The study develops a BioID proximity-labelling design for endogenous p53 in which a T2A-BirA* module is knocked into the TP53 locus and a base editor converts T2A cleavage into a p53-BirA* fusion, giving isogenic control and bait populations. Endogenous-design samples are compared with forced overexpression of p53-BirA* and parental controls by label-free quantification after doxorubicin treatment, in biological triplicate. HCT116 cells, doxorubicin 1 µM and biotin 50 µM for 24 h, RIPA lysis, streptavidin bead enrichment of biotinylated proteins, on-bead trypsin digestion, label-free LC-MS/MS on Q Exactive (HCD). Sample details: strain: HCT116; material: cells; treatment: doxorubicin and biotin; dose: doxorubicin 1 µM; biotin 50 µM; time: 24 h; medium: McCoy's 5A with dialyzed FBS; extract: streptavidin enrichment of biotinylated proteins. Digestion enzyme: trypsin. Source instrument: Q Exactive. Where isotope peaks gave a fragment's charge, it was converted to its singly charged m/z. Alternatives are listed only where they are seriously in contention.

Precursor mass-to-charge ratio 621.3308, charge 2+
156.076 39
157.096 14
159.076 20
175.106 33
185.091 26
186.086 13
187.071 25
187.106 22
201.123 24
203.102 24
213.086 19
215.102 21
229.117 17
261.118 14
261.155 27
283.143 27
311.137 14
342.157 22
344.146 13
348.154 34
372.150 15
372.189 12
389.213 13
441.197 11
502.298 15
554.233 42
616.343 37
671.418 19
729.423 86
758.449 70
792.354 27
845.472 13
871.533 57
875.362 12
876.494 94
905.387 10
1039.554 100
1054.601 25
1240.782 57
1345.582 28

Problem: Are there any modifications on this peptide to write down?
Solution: None to report.

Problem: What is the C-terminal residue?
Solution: Lysine, symbol K.

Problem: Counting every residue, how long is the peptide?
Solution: 11 amino acid residues.

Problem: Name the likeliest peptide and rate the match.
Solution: TTYFLNLQGGK (confidence 99%)

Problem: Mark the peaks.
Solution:
y3	261.155
y4	389.213
y5	502.298
y6	616.343
y7	729.423
y8	876.494
y9	1039.554
b2	203.102
y2-NH3	187.106
y4-NH3	372.189
b2-H2O	185.091
b3-H2O	348.154
a2	175.106
internal-QG	186.086
internal-YF-CO	283.143
internal-YF	311.137

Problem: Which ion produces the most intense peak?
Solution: The identity of the m/z 1039.554 peak is y9: the last 9 residues (YFLNLQGGK), charge 1+.